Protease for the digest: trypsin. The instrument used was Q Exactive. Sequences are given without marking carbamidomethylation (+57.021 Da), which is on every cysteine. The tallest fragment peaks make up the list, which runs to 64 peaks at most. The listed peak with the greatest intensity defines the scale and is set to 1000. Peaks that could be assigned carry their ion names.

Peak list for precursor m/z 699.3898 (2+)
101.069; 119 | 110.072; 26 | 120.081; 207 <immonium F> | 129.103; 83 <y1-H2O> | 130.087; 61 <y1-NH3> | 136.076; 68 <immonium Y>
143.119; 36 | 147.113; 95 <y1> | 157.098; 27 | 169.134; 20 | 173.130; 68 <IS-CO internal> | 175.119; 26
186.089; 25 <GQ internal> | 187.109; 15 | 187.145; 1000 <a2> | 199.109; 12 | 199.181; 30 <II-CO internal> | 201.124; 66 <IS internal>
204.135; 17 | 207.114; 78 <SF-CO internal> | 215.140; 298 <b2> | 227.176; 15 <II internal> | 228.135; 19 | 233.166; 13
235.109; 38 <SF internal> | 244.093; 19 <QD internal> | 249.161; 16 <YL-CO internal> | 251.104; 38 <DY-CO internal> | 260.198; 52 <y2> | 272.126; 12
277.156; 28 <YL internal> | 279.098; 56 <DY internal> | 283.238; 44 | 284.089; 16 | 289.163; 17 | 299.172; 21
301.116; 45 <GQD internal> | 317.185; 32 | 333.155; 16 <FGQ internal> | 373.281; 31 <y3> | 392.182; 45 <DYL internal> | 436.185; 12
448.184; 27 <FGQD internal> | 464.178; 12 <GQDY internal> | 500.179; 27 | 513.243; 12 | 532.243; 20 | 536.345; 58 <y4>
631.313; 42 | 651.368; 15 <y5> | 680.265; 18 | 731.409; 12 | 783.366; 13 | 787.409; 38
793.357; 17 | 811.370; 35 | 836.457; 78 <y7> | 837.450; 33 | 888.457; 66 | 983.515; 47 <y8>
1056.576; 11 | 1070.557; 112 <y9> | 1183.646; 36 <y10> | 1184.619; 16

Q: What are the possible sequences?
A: TIISFGQDYLIK
Estimated confidence: 98%
Another precursor seems to contribute: VGAALLLDDGSVVTGVNVENR (3+, m/z 700.05): 157.10 [b2], 175.12 [y1], 228.14 [b3], 289.16 [y2], 299.17 [b4], 787.41 [y7], 888.46 [y8]